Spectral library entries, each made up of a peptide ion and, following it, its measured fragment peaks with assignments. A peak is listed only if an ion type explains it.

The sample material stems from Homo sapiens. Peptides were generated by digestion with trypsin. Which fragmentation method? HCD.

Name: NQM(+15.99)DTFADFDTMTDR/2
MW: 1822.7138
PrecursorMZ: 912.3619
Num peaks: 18
120.081 5 immonium F
175.119 51 y1+
217.081 7 int. DT
226.081 44 b2-NH3+
243.108 53 b2+
263.069 14 int. M(+15.99)D
290.142 7 y2+
326.144 8 b3-CH4SO+
364.116 9 int. M(+15.99)DT
391.192 14 y3+
623.279 100 y5+
738.305 32 y6+
885.377 71 y7+
1000.404 72 y8+
1071.434 87 y9+
1218.507 61 y10+
1319.545 15 y11+
1320.553 16 y11+ isotope
Confidence: 99%

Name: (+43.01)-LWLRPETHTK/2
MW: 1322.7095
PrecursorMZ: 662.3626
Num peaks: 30
110.072 63 immonium H
129.102 71 a1+
130.087 17 y1-NH3+
147.113 13 y1+
157.097 3 b1+
159.092 25 immonium W
230.150 11 y2-H2O+
239.114 17 int. TH
248.161 54 y2+
300.171 10 int. WL
340.160 3 int. THT
343.175 10 b2+
367.210 4 y3-H2O+
385.220 6 y3+
468.257 4 y4-H2O+
486.266 19 y4+
529.783 3 b8-H2O++
538.786 27 b8++
575.313 15 y9-H2O++
580.304 5 b9-H2O++
584.317 10 y9++
589.310 39 b9++
612.368 22 b4+
653.357 100 prec-H2O++
694.354 4 y6-H2O+
712.358 18 y6+
838.459 21 b6+
939.505 27 b7+
1048.568 5 a8+
1076.563 20 b8+
Confidence: 99%

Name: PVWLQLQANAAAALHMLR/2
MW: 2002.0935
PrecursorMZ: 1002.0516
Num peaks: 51
159.091 31 immonium W
169.133 23 a2+
175.119 32 y1+
197.128 33 b2+
242.150 8 int. LQ
272.175 14 int. WL-CO
288.203 20 y2+
300.170 15 int. WL
383.208 97 b3+
419.243 46 y3+
428.229 28 int. WLQ
468.296 28 a4+
496.292 70 b4+
541.313 9 int. WLQL
556.302 100 y4+
596.359 8 a5+
606.340 6 b5-H2O+
607.326 17 b5-NH3+
624.350 73 b5+
669.384 53 y5+
709.437 10 a6+
720.406 10 b6-NH3+
737.434 59 b6+
740.423 55 y6+
810.957 5 y15++
811.460 51 y7+
848.468 6 b7-NH3+
865.492 28 b7+
882.498 52 y8+
895.479 5 y16-NH3++
903.995 12 y16++
919.498 8 b8-NH3+
936.530 21 b8+
953.534 34 y9+
993.544 19 prec-NH3++
1050.572 10 b9+
1067.578 60 y10+
1104.579 5 b10-NH3+
1121.603 16 b10+
1138.614 76 y11+
1192.657 8 b11+
1249.645 9 y12-NH3+
1263.684 6 b12+
1266.674 66 y12+
1379.757 41 y13+
1447.797 5 b14+
1490.796 7 y14-NH3+
1507.820 30 y14+
1584.871 6 b15+
1620.894 9 y15+
1828.976 5 b17+
Confidence: 99%